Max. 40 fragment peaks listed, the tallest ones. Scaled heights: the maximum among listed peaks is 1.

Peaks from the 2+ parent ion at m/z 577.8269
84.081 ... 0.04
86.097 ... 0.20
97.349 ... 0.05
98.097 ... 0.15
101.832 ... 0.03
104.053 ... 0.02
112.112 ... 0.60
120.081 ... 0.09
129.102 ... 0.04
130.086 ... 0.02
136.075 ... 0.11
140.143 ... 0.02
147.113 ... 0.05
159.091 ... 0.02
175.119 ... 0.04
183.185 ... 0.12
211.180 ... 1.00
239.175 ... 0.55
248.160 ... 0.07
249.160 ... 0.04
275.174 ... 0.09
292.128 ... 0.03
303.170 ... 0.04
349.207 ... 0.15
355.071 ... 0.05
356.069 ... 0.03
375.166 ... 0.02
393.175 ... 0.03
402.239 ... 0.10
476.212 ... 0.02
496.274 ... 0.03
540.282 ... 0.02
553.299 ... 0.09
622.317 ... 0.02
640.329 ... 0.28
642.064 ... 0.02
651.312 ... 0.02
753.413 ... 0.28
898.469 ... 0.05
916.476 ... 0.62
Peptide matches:
  (+26)-VLYLSGFTTK (prob. 0.80)
Neutral mass: 1153.639 Da
Labelled peaks:
84.081 ... 0.04 "imm K-NH3"
86.097 ... 0.20 "imm L/I"
97.349 ... 0.05 "n/a"
98.097 ... 0.15 "a1"
101.832 ... 0.03 "n/a"
104.053 ... 0.02 "n/a"
112.112 ... 0.60 "n/a"
120.081 ... 0.09 "imm F"
129.102 ... 0.04 "y1-H2O"
130.086 ... 0.02 "y1-NH3"
136.075 ... 0.11 "imm Y"
140.143 ... 0.02 "n/a"
147.113 ... 0.05 "y1"
159.091 ... 0.02 "n/a"
175.119 ... 0.04 "n/a"
183.185 ... 0.12 "n/a"
211.180 ... 1.00 "a2"
239.175 ... 0.55 "b2"
248.160 ... 0.07 "y2"
249.160 ... 0.04 "n/a"
275.174 ... 0.09 "n/a"
292.128 ... 0.03 "int(SGF)"
303.170 ... 0.04 "n/a"
349.207 ... 0.15 "y3"
355.071 ... 0.05 "n/a"
356.069 ... 0.03 "n/a"
375.166 ... 0.02 "n/a"
393.175 ... 0.03 "int(SGFT)"
402.239 ... 0.10 "b3"
476.212 ... 0.02 "n/a"
496.274 ... 0.03 "y4"
540.282 ... 0.02 "n/a"
553.299 ... 0.09 "y5"
622.317 ... 0.02 "y6-H2O"
640.329 ... 0.28 "y6"
642.064 ... 0.02 "n/a"
651.312 ... 0.02 "n/a"
753.413 ... 0.28 "y7"
898.469 ... 0.05 "y8-H2O"
916.476 ... 0.62 "y8"

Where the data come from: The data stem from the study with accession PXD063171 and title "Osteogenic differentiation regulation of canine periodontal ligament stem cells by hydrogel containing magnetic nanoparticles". Material from Canis lupus lupus was analysed. Recorded for this sample: material: periodontal ligament stem cells. The protease used was trypsin. The instrument used was Q Exactive.